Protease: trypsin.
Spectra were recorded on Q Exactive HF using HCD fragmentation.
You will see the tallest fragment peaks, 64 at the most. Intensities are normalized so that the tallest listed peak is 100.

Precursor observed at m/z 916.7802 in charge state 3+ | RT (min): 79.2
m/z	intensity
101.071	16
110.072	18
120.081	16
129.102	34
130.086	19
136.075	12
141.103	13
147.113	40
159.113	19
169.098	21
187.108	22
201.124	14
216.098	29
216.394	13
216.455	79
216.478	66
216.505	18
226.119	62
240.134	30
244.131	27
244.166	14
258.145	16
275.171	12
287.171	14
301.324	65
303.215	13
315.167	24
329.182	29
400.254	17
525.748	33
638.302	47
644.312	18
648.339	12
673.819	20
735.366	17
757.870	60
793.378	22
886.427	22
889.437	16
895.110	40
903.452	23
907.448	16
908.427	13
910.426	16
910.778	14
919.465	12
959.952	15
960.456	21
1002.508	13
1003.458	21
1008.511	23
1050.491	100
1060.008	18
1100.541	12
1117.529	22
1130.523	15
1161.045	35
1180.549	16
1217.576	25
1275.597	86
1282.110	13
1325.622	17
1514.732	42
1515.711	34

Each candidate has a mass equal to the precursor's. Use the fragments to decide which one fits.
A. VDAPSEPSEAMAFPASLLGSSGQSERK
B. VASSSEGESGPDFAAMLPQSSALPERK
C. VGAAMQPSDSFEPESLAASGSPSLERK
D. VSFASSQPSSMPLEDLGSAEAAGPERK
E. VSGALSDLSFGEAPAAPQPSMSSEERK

VSGALSDLSFGEAPAAPQPSMSSEERK, candidate E. Count of matched b and y ions: 2 for A, 3 for B, 2 for C, 4 for D and 22 for E.

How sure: almost certain
Fragment ions: 1050.491: y9, 1275.597: y11, 226.119: b3-H2O, 757.870: y14(2+), 638.302: y11(2+), 1514.732: y14, 147.113: y1, 1161.045: y22(2+), 129.102: y1-H2O, 525.748: y9(2+), 240.134: int APA, 216.098: int SGA, 329.182: int SGAL, 244.131: b3, 1217.576: y23(2+), 315.167: b4, 187.108: b2, 1117.529: y21(2+), 793.378: y15(2+), 886.427: y17(2+), 960.456: y18(2+) 13C, 169.098: b2-H2O, 1003.458: y19(2+), 673.819: y12(2+), 130.086: y1-NH3, 159.113: a2, 1060.008: y20(2+), 735.366: y6, 120.081: immonium F, 101.071: immonium Q, 959.952: y18(2+), 910.778: precursor-H2O(3+), 201.124: int LS, 287.171: a4, 303.215: y2, 648.339: y5